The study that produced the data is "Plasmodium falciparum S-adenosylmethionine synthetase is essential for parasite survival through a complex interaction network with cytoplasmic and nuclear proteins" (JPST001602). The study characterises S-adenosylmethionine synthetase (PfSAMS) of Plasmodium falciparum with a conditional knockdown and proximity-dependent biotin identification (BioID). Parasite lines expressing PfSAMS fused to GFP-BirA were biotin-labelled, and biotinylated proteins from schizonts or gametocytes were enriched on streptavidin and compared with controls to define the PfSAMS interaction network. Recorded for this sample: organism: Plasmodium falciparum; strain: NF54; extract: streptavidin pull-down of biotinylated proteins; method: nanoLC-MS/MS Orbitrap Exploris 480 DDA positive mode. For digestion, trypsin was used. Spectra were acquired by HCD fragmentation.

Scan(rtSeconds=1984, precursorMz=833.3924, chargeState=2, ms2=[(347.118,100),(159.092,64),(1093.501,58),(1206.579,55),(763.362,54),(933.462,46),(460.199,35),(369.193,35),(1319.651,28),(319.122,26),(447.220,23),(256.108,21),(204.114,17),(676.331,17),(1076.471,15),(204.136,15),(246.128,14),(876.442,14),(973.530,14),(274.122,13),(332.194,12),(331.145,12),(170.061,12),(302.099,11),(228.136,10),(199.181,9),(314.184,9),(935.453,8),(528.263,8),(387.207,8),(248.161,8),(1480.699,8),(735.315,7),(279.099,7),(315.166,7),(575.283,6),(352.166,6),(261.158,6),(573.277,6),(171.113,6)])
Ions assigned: [(159.092, "Imm-W"), (171.113, "int(GI)"), (204.136, "y2"), (246.128, "int(C(+57.02)I-28)"), (274.122, "int(C(+57.02)I)"), (314.184, "y3-18"), (315.166, "y3-17"), (319.122, "a2"), (331.145, "int(LC(+57.02)G)"), (332.194, "y3"), (347.118, "b2"), (387.207, "int(C(+57.02)IL)"), (447.220, "y4"), (460.199, "b3"), (573.277, "b4"), (575.283, "y5"), (676.331, "y6"), (763.362, "y7"), (876.442, "y8"), (933.462, "y9"), (1076.471, "y10-17"), (1093.501, "y10"), (1206.579, "y11"), (1319.651, "y12")]
Best hit: WC(+57.02)ILC(+57.02)GISTQDQGK
Probability: 0.99
Formula: C70H112N20O23S2
Calculated monoisotopic mass: 1664.7651 Da
Precursor mass error: +3.1 ppm
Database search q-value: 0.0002
Order not fixed by the main ion series: W1-C2, G13-K14